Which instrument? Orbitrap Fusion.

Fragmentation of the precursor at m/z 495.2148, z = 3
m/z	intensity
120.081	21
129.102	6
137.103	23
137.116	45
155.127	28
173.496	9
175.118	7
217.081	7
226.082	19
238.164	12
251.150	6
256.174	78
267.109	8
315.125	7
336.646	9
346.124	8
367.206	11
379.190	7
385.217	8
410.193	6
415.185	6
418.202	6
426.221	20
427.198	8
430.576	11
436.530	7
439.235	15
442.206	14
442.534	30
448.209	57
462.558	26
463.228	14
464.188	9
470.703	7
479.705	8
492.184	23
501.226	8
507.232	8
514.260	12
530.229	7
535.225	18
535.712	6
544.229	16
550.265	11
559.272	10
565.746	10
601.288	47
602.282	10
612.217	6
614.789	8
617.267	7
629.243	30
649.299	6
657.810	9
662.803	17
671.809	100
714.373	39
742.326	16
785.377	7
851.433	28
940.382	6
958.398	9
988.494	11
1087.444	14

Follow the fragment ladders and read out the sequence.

For the precursor at m/z 495.2148 in charge state 3+, the neutral mass is 1482.623 Da.

Reading the y ions from the C-terminus, with water plus a proton (19.018) as the start:
y1 155.127: +136.109 = K(+8.01)
y2 256.174: +101.047 = T
y3 385.217: +129.043 = E
y4 514.260: +129.043 = E
y5 601.288: +87.028 = S
y6 714.373: +113.085 = L/I
y7 851.433: +137.060 = H
y8 988.494: +137.061 = H
Subtracting the last y ion from MH+: 495.14 = an unassigned stretch

So far the sequence reads <gap 495.14>HHLSEETK(+8), with masses in place of the unread parts. Leu and Ile weigh the same, so both are written L.

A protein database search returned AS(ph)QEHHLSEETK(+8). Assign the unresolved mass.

The gap of 495.14 is AS(ph)QE, calculated 495.137.
Total: 1482.623 Da calculated, 1482.623 Da from the precursor.

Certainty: confident
Peak annotations: 155.127 -> y1; 256.174 -> y2; 385.217 -> y3; 514.260 -> y4; 601.288 -> y5; 714.373 -> y6; 851.433 -> y7; 426.221 -> y7++; 988.494 -> y8; 559.272 -> y9++; 137.116 -> y1-H2O; 238.164 -> y2-H2O; 367.206 -> y3-H2O; 550.265 -> y9-H2O++; 614.789 -> y10-NH3++; 657.810 -> y11-H3PO4++; 535.225 -> b5-H3PO4; 336.646 -> b6-H3PO4++; 501.226 -> b9-H3PO4++; 565.746 -> b10-H3PO4++; 462.558 -> precursor-H3PO4+++; 742.326 -> precursor++; 217.081 -> internal SE; 251.150 -> internal HL; 267.109 -> internal EH; 346.124 -> internal SEE; 602.282 -> y5 13C